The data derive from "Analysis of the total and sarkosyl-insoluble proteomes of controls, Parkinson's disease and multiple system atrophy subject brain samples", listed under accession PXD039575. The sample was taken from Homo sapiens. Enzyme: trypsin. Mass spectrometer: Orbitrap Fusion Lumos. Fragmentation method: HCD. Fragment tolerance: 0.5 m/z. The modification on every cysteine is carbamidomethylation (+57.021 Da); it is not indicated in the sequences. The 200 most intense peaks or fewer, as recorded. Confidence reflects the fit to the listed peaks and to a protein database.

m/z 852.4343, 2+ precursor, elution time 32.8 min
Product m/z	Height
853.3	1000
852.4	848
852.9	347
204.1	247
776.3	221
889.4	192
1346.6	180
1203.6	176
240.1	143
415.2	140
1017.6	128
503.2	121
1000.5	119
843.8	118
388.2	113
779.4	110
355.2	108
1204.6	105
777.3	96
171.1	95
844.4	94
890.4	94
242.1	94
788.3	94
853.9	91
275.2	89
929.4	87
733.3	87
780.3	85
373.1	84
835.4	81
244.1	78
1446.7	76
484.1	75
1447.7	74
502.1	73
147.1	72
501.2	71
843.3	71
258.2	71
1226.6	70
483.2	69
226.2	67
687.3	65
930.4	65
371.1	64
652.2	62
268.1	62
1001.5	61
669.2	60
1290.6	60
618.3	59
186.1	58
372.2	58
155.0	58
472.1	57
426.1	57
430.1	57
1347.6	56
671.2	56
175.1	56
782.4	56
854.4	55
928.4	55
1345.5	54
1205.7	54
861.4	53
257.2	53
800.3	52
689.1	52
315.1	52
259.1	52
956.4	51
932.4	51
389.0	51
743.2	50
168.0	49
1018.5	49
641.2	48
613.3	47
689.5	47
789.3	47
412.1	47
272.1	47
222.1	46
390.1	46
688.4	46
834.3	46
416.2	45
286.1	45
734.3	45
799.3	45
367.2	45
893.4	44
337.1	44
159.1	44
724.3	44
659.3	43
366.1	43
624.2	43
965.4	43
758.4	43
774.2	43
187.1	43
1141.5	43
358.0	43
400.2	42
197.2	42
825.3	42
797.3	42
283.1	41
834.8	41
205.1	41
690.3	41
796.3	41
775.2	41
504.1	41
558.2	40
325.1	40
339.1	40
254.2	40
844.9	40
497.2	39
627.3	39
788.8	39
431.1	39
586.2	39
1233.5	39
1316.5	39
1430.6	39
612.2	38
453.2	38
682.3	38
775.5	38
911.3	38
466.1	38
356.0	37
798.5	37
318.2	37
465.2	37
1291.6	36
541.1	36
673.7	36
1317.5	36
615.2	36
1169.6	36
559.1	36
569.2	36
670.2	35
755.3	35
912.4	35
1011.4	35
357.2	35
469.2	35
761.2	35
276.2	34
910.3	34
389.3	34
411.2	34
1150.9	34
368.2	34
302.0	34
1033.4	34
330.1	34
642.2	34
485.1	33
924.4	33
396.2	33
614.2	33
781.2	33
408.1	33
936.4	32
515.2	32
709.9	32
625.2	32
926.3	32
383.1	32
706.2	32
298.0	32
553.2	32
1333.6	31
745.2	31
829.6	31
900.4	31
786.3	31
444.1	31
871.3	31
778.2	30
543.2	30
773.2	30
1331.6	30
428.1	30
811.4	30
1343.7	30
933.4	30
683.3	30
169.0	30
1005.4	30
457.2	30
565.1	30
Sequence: EKN(+0.98)QWQLSADDLKK [good]; alternatively EKNQ(+0.98)WQLSADDLKK [speculative]
The fragments leave the site open.
Calculated monoisotopic mass: 1702.8526 Da
Explained intensity: 21%
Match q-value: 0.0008
Protein match: 2',3'-cyclic-nucleotide 3'-phosphodiesterase (CNP, P09543)
Neutral mass: 1702.854 Da
Order not shown by the fragments: E1-K2, S8-A9
Labelled peaks for the leading candidate: 776.3 y7 | 889.4 y8 | 1203.6 y10 | 240.1 b2-H2O | 1017.6 y9 | 503.2 y4 | 388.2 y3 | 355.2 b3-H2O | 1204.6 y10+i | 777.3 y7+i | 844.4 prec-NH3(2+) | 890.4 y8+i | 275.2 y2 | 373.1 b3 | 1446.7 y12 | 484.1 b4-NH3 | 1447.7 y12+i | 147.1 y1 | 501.2 b4 | 483.2 b4-H2O | 687.3 b5 | 618.3 y5 | 928.4 b7 | 257.2 y2-H2O | 1018.5 y9+i | 159.1 immonium W | 659.3 a5 | 504.1 y4+i | 1316.5 b11 | 1317.5 b11+i | 485.1 b4-NH3+i | 1331.6 y11